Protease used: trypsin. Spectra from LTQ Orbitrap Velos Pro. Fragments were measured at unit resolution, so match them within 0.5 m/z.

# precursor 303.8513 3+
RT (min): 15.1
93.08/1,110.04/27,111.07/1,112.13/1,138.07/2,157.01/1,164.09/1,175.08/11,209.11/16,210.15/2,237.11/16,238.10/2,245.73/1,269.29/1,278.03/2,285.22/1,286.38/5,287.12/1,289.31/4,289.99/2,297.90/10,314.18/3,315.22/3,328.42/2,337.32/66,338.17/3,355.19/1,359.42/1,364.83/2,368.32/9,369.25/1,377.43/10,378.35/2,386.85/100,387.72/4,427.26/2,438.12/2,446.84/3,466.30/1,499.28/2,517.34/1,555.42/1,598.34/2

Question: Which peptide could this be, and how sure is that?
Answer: HVTQLRR (confidence 99%)

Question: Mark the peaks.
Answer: 110.04: H immonium, 175.08: y1, 209.11: a2, 237.11: b2, 297.90: precursor-H2O 3+, 314.18: y2-NH3, 337.32: y5 2+, 368.32: b6 2+, 386.85: y6 2+, 427.26: y3-NH3

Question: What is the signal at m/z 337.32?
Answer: At m/z 337.32: y5 2+, corresponding to the last 5 residues (TQLRR), charge 2+.

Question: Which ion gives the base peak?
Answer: At m/z 386.85: y6 2+, corresponding to the last 6 residues (VTQLRR), charge 2+.

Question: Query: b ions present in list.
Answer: b2 and b6.